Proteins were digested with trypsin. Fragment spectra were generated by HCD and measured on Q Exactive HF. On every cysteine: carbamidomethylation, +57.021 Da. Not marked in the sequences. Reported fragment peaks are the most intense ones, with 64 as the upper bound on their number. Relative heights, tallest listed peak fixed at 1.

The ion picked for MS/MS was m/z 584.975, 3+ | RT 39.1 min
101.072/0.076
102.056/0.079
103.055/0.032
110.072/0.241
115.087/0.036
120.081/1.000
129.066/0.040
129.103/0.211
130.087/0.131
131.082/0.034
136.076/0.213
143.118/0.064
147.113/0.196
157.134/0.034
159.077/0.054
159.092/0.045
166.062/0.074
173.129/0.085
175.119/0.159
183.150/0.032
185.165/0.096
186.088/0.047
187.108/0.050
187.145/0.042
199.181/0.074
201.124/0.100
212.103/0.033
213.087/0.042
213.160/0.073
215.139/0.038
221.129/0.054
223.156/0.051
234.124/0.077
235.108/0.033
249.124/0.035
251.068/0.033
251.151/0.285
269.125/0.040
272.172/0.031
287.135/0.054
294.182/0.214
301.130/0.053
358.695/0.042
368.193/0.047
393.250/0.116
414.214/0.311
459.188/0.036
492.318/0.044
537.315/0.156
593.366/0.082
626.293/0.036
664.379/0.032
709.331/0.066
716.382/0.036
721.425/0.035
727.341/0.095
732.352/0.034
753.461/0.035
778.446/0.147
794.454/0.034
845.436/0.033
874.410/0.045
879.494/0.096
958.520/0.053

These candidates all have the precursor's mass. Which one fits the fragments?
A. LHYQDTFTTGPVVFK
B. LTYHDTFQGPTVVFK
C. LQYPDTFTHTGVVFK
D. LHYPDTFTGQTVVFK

D; LHYPDTFTGQTVVFK.

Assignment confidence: near certain, 99%
Explained peaks: {"101.072": "imm Q", "110.072": "imm H", "120.081": "imm F", "129.103": "y1-H2O+", "130.087": "y1-NH3+", "131.082": "int(TG-CO)", "136.076": "imm Y", "147.113": "y1+", "159.077": "int(TG)", "173.129": "int(TV-CO)", "186.088": "int(GQ)", "201.124": "int(TV)", "213.087": "int(PD)", "221.129": "int(TF-CO)", "223.156": "a2+", "249.124": "int(TF)", "251.151": "b2+", "269.125": "int(TGQ-H2O)", "287.135": "int(TGQ)", "294.182": "y2+", "301.130": "int(HY)", "393.250": "y3+", "414.214": "b3+", "492.318": "y4+", "593.366": "y5+", "626.293": "b5+", "709.331": "b6-H2O+", "721.425": "y6+", "727.341": "b6+", "778.446": "y7+", "874.410": "b7+", "879.494": "y8+"}